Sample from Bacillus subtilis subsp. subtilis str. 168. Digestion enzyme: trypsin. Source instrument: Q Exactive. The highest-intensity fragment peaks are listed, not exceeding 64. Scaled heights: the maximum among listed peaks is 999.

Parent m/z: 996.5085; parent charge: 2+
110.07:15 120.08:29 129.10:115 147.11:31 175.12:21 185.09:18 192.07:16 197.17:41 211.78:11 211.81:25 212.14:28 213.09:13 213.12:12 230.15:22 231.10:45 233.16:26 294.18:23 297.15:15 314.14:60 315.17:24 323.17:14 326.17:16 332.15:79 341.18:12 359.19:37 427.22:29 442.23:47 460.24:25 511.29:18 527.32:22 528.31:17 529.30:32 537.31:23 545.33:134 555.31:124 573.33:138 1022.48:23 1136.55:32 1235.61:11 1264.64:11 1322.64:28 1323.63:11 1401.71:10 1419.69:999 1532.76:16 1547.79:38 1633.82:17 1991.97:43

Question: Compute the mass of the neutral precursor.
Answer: The value is 1991.002 Da, the product of (m/z − 1.00728) and 2.

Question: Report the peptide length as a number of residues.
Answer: 17 residues.

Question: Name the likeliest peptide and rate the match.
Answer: KTETIPSVNGSYLTYYR
Conf.: 99%

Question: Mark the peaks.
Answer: 175.12 y1, 185.09 int. PS, 212.14 b2-H2O, 213.09 int. TE-H2O, 213.12 b2-NH3, 230.15 b2, 231.10 int. TE, 314.14 int. TET-H2O, 332.15 int. TET, 341.18 b3-H2O, 359.19 b3, 442.23 b4-H2O, 460.24 b4, 545.33 a5, 555.31 b5-H2O, 573.33 b5, 1022.48 y8, 1136.55 y9, 1235.61 y10, 1322.64 y11, 1419.69 y12, 1532.76 y13, 1633.82 y14